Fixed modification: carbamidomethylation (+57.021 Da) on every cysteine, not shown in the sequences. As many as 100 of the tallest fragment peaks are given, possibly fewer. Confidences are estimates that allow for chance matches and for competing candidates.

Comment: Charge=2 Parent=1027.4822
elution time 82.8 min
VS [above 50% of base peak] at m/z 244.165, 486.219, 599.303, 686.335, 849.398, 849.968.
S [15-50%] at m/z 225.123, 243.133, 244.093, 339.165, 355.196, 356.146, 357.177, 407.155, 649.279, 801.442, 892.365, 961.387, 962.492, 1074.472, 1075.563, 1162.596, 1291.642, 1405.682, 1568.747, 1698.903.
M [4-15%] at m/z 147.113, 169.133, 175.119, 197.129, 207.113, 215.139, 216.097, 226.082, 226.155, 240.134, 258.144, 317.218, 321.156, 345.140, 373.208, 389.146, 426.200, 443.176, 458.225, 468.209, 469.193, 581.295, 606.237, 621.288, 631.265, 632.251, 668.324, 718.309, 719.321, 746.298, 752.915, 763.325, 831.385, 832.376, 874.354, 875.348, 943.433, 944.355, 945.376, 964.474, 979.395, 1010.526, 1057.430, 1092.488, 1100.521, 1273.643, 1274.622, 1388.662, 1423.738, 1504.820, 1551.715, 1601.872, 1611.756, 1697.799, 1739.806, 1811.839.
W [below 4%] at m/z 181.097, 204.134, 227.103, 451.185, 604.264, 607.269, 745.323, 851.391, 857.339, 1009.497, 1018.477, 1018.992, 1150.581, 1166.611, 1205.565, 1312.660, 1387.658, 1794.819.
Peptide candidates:
1) [+42.0106]-VTNEYNESLLYSPEEPK, very low
Neutral mass: 2052.950 Da
Matched peaks: 147.113: y1, 215.139: a2, 216.097: internal-TN, 225.123: b2-18, 226.082: internal-NE-18, 226.155: y2-18, 227.103: internal-PE, 243.133: b2, 244.093: internal-NE, 244.165: y2, 339.165: b3-18, 345.140: internal-TNE, 355.196: y3-18, 356.146: internal-PEE, 357.177: b3, 373.208: y3, 389.146: internal-NEY-18, 407.155: internal-NEY, 443.176: internal-SPEE, 458.225: a4, 468.209: b4-18, 469.193: b4-17, 486.219: b4, 581.295: y5-18, 599.303: y5, 621.288: a5, 631.265: b5-18, 632.251: b5-17, 649.279: b5, 668.324: y6-18, 686.335: y6, 746.298: b6-17, 763.325: b6, 831.385: y7-18, 832.376: y7-17, 849.398: y7, 874.354: b7-18, 875.348: b7-17, 892.365: b7, 961.387: b8-18, 979.395: b8, 1018.477: precursor-18^2, 1074.472: b9-18, 1075.563: y9, 1092.488: b9, 1162.596: y10, 1205.565: b10, 1274.622: y11-17, 1291.642: y11, 1388.662: y12-17, 1405.682: y12, 1551.715: y13-17, 1568.747: y13, 1697.799: y14, 1794.819: y15-17, 1811.839: y15

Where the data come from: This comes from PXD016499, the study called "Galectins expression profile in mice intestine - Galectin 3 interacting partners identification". The analysed material came from Mus musculus. The proteins underwent trypsin digestion. The fragments were produced by HCD.